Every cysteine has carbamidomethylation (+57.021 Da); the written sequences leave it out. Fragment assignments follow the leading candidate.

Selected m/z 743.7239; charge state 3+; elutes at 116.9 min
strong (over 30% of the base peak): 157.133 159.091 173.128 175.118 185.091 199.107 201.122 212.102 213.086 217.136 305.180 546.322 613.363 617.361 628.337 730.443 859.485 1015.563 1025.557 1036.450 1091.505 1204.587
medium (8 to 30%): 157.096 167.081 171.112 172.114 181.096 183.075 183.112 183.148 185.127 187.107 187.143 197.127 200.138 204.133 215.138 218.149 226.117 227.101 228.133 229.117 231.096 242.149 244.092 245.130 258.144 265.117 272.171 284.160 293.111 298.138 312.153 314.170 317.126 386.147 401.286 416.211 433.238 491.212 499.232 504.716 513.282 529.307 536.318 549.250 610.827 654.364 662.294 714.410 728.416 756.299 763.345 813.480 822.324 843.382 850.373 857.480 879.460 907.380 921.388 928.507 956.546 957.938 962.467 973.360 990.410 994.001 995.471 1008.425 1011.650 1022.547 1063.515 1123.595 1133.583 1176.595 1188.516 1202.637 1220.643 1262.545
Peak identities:
ion	m/z
a2	157.133
y1	175.118
b2	185.127
int(PDV)	312.153
int(AEL)	314.170
y3	401.286
y9(2+)	513.282
y5	613.363
y6	714.410
y7	813.480
y8	928.507
b9	962.467
y9	1025.557
a10	1063.515
b10	1091.505
a11	1176.595
b11	1204.587
Top candidate: AINSYRDAAELPDVTPDLLR
Probability: 0.99
Next best: -
Chemical formula: C97H157N27O33
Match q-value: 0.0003
Observed mass: 2228.150 Da
Residues the ladder does not order: A1-I2, N3-A9, P16-D17
Probable co-eluting peptide: YPQCLCVSPTYELALQTGK (3+), giving y2 204.133, y3 305.180, y4 433.238, y5 546.322, y6 617.361, b5 662.294, y7 730.443, b6 822.324, y8 859.485, b7 921.388, b8 1008.425, y9 1022.547, y10 1123.595, y11 1220.643

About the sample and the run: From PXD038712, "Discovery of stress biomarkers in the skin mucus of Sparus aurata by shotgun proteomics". Sample organism: Sparus aurata. The sample: material: skin mucus; treatment: hypoxia. The protease here was trypsin. Instrument = Q Exactive.